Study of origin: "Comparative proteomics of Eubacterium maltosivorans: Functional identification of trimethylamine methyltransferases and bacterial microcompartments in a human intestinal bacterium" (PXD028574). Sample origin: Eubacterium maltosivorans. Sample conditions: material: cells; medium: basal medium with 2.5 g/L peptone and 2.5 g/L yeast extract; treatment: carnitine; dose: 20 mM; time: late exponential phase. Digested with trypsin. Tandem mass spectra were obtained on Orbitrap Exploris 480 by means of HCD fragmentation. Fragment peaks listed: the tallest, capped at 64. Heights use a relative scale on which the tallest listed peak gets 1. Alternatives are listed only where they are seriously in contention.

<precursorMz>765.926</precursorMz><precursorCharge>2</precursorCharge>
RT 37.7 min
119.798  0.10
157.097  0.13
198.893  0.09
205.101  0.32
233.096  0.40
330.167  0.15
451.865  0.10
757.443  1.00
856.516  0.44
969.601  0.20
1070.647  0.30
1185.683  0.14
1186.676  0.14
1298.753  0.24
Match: TMLDTLVPAVETLK (90%)
Modifications: none
Intensity explained: 89%
Protein: phosphoenolpyruvate--glycerone phosphotransferase (dhaL, A0A4V1GM94)
Organism: Eubacterium maltosivorans
Labelled peaks: 757.443 [y7+], 856.516 [y8+], 969.601 [y9+], 1070.647 [y10+], 1185.683 [y11+], 1298.753 [y12+], 233.096 [b2+], 205.101 [a2+], 330.167 [internal LDT], 1186.676 [y11+ isotope]